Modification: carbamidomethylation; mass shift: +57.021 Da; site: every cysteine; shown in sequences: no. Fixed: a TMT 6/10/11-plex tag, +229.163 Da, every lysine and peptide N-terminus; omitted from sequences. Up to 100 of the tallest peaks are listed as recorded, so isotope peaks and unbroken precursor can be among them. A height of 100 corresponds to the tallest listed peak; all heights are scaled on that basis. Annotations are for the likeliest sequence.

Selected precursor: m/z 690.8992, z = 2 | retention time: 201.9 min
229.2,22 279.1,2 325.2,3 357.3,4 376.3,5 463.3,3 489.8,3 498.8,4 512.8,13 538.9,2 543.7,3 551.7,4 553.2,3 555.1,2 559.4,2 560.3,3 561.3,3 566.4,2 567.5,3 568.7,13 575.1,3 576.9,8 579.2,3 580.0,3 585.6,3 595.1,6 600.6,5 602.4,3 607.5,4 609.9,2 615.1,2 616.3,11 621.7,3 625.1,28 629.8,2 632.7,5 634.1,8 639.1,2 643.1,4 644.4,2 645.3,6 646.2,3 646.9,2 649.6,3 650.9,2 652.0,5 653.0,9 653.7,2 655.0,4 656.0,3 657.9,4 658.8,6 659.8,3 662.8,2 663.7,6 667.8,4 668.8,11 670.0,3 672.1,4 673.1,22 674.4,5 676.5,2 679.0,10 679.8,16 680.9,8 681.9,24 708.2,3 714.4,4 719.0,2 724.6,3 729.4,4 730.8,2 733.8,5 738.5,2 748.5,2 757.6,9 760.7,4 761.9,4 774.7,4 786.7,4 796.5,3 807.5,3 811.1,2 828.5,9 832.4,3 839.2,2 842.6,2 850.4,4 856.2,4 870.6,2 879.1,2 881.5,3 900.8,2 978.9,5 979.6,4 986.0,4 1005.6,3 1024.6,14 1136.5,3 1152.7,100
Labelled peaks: 229.2 y2; 357.3 y3; 681.9 parent-H2O++; 714.4 b4; 796.5 y7; 828.5 b5; 1005.6 y9-NH3; 1024.6 b7; 1152.7 b8
Candidates, best first: {"ELLENPVQPI": "98%"}
Modifications: only the fixed ones; Formula: C60[13C]4H106N13[15N]O19; Theoretical neutral mass: 1379.7863 Da; Precursor error: -1.8 ppm; Matched intensity: 30%; Backbone bonds with an ion: 5 of 9; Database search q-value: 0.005

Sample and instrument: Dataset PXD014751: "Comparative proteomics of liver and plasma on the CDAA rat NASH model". The specimen is from Rattus norvegicus. Sample conditions: strain: Han Wistar (RjHan:WI); time: 12 weeks on diet; diet: CDAA and CSAA animals mixed in one TMT plex. The digesting enzyme was trypsin. Tandem mass spectra were obtained on Orbitrap Fusion Lumos by means of CID fragmentation. Low-resolution MS/MS; allow 0.5 m/z on fragment masses.